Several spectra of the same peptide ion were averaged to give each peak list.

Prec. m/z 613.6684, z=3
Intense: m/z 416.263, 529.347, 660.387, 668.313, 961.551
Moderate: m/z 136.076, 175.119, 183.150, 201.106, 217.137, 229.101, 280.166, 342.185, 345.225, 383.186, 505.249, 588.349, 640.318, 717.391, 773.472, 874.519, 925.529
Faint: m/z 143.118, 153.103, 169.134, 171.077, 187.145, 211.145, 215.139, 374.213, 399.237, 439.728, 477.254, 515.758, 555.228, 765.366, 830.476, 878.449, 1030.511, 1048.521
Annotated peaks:
- 175.119: y1 +R
- 345.225: y3 +GI
- 416.263: y4 +A
- 529.347: y5 +L
- 660.387: y6 +M
- 773.472: y7 +L
- 874.519: y8 +T
- 961.551: y9 +S
- 229.101: b2 +PM
- 342.185: b3 +I
- 505.249: b4 +Y
- 668.313: b5 +Y
- 765.366: b6 +P
- 878.449: b7 +L
- 399.237: y4-17
- 1048.521: b9-18
- 201.106: a2
- 477.254: a4
- 640.318: a5
- 183.150: int PL-28
- 187.145: int TL-28
- 211.145: int PL
- 215.139: int TL
- 374.213: int YPL
- 136.076: imm Y
Top hit: PMIYYPLSTLMLAGIR, 99%
Modified residues: none; Chemical formula: C86H139N19O21S2; Theoretical neutral mass: 1837.9834 Da; Share of listed intensity explained: 82%; Bond coverage: 13 of 15; Residues whose order the peaks leave open: P1-M2, G14-I15

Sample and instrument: Sample: Escherichia coli. Fragmentation was done with HCD.